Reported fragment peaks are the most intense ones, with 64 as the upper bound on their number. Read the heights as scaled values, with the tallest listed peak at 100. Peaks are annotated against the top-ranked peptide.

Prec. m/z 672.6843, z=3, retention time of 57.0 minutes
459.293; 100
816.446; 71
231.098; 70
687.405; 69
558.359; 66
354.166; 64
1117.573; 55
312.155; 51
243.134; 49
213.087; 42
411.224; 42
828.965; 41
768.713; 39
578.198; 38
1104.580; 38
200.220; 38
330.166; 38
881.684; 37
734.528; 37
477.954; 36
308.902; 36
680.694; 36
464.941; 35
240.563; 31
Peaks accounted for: y4 (459.29), y5 (558.36), y6 (687.41), y7 (816.45), y10 (1117.57), b3-H2O (354.17), a2 (231.10), internal-EL (243.13), internal-LES-H2O (312.16), internal-LES (330.17)
Match: EELESIVVETAEEVAQLK (90%)
Mods: none
Elemental formula: C87H146N20O34
Precursor error: +0.0 ppm
Bonds covered: 5 of 17
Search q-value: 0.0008
Source protein: C4-type zinc ribbon domain-containing protein (CT1375, Q8KCN8)
Position in protein: 150-167
Precursor neutral mass: 2015.031 Da
Order taken from the database: E1-V8, E9-A11, A15-K18

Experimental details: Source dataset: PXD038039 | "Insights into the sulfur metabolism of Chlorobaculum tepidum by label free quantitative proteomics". The sample under study is from Chlorobaculum tepidum TLS. Recorded for this sample: material: extracellular sulfur globules; time: 40 hours post incubation. Cleaved with trypsin. Method used for fragmentation: HCD.